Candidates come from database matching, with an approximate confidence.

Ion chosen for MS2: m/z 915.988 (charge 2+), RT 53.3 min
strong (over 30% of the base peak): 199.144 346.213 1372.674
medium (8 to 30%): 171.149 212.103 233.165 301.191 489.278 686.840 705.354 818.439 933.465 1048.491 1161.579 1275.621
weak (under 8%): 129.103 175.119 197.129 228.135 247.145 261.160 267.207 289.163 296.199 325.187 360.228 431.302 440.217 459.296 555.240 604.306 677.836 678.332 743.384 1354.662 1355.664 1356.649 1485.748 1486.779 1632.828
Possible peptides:
1) VVFLPNLDDLTDSINR [0.99]
Modified residues: none
Chemical formula: C81H131N21O27
Share of listed intensity explained: 93%
Bonds covered: 13 of 15
Precursor neutral mass: 1829.961 Da
Order not shown by the fragments: S13-I14
Annotation:
  171.149 a2
  175.119 y1
  199.144 b2
  212.103 int PN
  228.135 int NL
  233.165 int FL-CO
  247.145 int VF
  261.160 int FL
  289.163 y2
  325.187 int LPN
  346.213 b3
  360.228 int VFL
  431.302 a4
  440.217 int PNLD
  459.296 b4
  489.278 y4
  555.240 int PNLDD
  604.306 y5
  677.836 y12-H2O++
  678.332 y12-NH3++
  686.840 y12++
  705.354 y6
  743.384 y13++
  818.439 y7
  933.465 y8
  1048.491 y9
  1161.579 y10
  1275.621 y11
  1354.662 y12-H2O
  1372.674 y12
  1485.748 y13
  1632.828 y14

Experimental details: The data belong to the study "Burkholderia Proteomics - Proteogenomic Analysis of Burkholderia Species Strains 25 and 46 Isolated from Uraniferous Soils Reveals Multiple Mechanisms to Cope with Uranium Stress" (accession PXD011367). The sample originates from Burkholderia sp. H5.7(2011). Digestion: trypsin. Acquisition was done on Q Exactive.